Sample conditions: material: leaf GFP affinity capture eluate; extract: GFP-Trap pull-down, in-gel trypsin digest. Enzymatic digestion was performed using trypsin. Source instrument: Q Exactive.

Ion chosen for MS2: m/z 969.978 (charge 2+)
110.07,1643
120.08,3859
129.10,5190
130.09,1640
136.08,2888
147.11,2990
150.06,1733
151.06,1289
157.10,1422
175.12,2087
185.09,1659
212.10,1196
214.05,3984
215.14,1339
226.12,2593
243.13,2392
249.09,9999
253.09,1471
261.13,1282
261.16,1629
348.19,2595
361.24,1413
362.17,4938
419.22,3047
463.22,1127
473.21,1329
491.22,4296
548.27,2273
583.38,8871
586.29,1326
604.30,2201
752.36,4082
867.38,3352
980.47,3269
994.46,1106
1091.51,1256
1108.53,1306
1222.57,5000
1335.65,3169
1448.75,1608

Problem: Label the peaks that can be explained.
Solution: 147.11 [y(1)], 261.16 [y(2)], 348.19 [y(3)], 419.22 [y(4)], 548.27 [y(5)], 752.36 [y(7)], 867.38 [y(8)], 980.47 [y(9)], 1108.53 [y(10)], 1222.57 [y(11)], 1335.65 [y(12)], 1448.75 [y(13)], 249.09 [b(2)], 362.17 [b(3)], 491.22 [b(4)], 604.30 [b(5)], 129.10 [y(1)-H2O], 130.09 [y(1)-NH3], 1091.51 [y(10)-NH3], 185.09 [b(2)-CH4SO], 473.21 [b(4)-H2O], 586.29 [b(5)-H2O], 463.22 [a(4)], 215.14 [int. LE-CO], 243.13 [int. LE], 261.13 [int. M(ox)L], 120.08 [immonium F]

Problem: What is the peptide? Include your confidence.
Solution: TM(ox)LELLNQLDGFEASNK (99%)

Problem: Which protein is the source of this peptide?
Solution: 26S protease regulatory subunit 8 homolog A-like (LOC104221125, A0A1U7W845, Nicotiana sylvestris), residues 283 to 299; the same sequence is also encoded elsewhere (other genes: 4).